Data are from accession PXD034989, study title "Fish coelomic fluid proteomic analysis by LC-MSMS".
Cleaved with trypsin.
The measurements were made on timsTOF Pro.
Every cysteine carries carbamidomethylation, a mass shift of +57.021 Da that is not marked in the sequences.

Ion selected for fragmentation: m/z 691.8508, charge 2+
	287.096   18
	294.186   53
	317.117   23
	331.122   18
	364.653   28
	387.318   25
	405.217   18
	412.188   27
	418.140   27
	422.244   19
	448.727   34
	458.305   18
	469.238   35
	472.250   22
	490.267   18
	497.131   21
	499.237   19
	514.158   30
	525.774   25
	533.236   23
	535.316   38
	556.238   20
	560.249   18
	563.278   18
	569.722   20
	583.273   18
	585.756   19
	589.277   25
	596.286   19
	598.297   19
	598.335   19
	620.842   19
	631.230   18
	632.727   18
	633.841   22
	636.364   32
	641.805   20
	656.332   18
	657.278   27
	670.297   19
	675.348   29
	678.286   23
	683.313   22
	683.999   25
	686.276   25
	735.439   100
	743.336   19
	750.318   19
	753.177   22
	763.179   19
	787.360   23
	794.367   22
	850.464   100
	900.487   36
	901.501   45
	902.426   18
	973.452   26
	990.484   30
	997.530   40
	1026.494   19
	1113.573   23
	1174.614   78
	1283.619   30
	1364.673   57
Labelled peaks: 294.186 [y2 +FK] | 422.244 [y3 +Q] | 535.316 [y4 +L] | 636.364 [y5 +T] | 735.439 [y6 +V] | 850.464 [y7 +D] | 997.530 [y8 +F] | 1283.619 [y11 +GDN] | 533.236 [b5] | 405.217 [y3-NH3] | 490.267 [y8-H2O++] | 631.230 [b6-NH3] | 287.096 [internal-GDN]
Peptide: VGDNFDVTLQFK - confident
Mods: none
Formula: C63H95N15O20
Mass error: -0.5 ppm
Share of listed intensity explained: 29%
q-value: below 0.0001
Residues whose order the peaks leave open: G2-N4, F11-K12